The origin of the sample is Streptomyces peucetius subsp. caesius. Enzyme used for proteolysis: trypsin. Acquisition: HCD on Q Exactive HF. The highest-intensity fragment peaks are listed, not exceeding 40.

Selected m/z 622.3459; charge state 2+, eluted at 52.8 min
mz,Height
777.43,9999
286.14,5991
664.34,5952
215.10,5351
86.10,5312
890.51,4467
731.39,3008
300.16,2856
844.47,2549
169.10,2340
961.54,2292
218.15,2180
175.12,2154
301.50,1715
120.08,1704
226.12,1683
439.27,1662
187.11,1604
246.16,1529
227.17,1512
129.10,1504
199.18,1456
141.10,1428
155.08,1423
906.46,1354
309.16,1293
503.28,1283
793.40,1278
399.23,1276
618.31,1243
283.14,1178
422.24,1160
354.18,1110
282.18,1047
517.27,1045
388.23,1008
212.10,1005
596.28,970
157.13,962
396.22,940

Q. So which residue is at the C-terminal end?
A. R, arginine.

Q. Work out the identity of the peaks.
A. 175.12: y1; 388.23: y3; 517.27: y4; 664.34: y5; 777.43: y6; 890.51: y7; 961.54: y8; 283.14: b4; 354.18: b5; 141.10: PA-CO internal; 155.08: GP internal; 169.10: PA internal; 199.18: LL-CO internal; 212.10: GGP internal; 226.12: GPA internal; 227.17: LL internal; 282.18: PAL internal; 86.10: imm L/I; 120.08: imm F

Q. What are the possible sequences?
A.
1) AGGPALLFENVR (0.99)

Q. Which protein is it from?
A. Menaquinone biosynthesis decarboxylase (OGH68_21035, A0ABY6IAH6), residues 42 to 53.

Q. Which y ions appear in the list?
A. y1, y3, y4, y5, y6, y7 and y8.

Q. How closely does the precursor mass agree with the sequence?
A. Computed m/z 622.3433, giving +4.2 ppm error.